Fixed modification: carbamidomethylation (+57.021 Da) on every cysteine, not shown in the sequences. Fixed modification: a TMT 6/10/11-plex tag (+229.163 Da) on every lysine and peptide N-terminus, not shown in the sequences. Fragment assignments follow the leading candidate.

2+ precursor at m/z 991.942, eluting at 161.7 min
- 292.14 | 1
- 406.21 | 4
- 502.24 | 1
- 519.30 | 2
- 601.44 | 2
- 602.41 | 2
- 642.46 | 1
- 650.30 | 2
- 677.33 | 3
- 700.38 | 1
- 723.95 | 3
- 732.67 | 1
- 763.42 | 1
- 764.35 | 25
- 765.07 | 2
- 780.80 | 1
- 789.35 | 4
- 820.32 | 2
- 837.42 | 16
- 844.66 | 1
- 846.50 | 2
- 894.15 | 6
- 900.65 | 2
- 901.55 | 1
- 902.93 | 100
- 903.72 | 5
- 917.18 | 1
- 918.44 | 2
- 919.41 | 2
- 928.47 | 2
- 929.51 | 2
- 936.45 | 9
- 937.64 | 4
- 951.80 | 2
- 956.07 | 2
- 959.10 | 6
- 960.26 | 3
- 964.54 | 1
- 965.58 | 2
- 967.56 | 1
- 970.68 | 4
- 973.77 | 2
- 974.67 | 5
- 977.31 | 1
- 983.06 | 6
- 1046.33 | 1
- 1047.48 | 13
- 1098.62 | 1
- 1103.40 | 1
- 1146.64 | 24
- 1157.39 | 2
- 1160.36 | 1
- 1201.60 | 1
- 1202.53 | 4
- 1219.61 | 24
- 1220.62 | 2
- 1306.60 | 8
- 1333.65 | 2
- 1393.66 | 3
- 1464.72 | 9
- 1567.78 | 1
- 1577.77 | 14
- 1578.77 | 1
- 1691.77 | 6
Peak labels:
292.14	y2 +LC
406.21	y3 +N
519.30	y4 +L
677.33	y6 +SA
837.42	y7 +C
936.45	y8 +V
1219.61	y11 +PGE
764.35	b5
1047.48	b8 +PGE
1146.64	b9 +V
1306.60	b10 +C
1393.66	b11 +S
1464.72	b12 +A
1577.77	b13 +L
1691.77	b14 +N
902.93	b15 2+ +L
820.32	y7-NH3
919.41	y8-NH3
1202.53	y11-NH3
983.06	prec-H2O 2+
937.64	y8 13C
1220.62	y11 13C
1578.77	b13 13C
Suggested sequence: GEM(+15.99)SNPGEVCSALNLC
ID confidence: very strong
PTMs: oxidation on M3
Theoretical neutral mass: 1981.8746 Da
Intensity explained: 77%
Bonds covered: 9 of 15

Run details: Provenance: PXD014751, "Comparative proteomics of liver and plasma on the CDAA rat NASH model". The sample was sourced from Rattus norvegicus. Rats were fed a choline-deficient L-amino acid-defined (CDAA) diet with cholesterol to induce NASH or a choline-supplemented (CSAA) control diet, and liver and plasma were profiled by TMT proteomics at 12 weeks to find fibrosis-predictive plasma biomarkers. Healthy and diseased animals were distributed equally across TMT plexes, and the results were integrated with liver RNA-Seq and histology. Sample conditions: strain: Han Wistar (RjHan:WI); time: 12 weeks on diet; diet: CDAA and CSAA animals mixed in one TMT plex. Cleavage enzyme: trypsin. Note that the data were acquired on Orbitrap Fusion Lumos with CID fragmentation. Fragment m/z values are accurate only to about 0.5.